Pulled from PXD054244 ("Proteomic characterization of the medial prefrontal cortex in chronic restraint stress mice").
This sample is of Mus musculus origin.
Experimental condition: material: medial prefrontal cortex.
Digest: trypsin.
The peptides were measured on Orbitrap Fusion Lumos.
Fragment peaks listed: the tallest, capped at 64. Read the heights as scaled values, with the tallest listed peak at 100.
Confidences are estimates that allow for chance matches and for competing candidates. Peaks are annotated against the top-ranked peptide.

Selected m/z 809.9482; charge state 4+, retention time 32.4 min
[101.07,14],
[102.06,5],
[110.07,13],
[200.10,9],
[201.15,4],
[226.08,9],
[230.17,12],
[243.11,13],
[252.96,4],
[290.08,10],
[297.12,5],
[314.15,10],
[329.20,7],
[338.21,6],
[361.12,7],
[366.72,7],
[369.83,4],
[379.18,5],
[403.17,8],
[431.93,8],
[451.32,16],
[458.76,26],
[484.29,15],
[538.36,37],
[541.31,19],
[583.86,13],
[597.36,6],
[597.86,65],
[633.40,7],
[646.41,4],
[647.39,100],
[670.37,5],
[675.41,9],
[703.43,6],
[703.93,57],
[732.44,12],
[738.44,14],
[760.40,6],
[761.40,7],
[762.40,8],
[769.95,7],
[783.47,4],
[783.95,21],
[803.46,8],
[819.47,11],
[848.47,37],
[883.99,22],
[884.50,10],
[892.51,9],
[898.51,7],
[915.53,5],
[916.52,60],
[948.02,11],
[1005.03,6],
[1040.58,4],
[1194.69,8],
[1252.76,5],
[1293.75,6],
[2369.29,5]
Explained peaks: y1 +K[+304.2071] 451.32; y2 +S 538.36; y3 +H 675.41; y3^2 338.21; y4 +G 732.44; y4^2 366.72; y5 +S 819.47; y6 +P 916.52; y6^2 458.76; b3^2 +[+304.2071]-K[+304.2071]DD 484.29; b5^2 +GG 541.31; b6 +I 1194.69; b6^2 597.86; b7^2 +V 647.39; b8^2 +I 703.93; b9^2 +C[+57.0215] 783.95; b10^2 +E 848.47; b11^2 +A 883.99; b12^2 +Q 948.02; b13^2 +N 1005.03; y3-H2O^2 329.20; y6-H2O 898.51; internal AQ 200.10; internal QN 243.11; internal C[+57.0215]E 290.08; internal AQN 314.15; internal C[+57.0215]EA 361.12; internal PSGH 379.18; imm Q 101.07; imm E 102.06; imm H 110.07
Possible peptides:
1) [+304.2071]-K[+304.2071]DDGGIVIC[+57.0215]EAQNQALPSGHSK[+304.2071] 99%
PTMs: a TMTpro tag on the N-terminus, a TMTpro tag on K1, carbamidomethylation on C9 and a TMTpro tag on K22
Molecular formula: C120[13C]21H233N33[15N]6O44S
Monoisotopic mass: 3235.7441 Da
Explained intensity: 77%
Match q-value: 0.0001
Protein match: Cell adhesion molecule 4 (Cadm4, Q8R464)
Protein's organism: Mus musculus
Order taken from the database: K1-D3, Q14-L16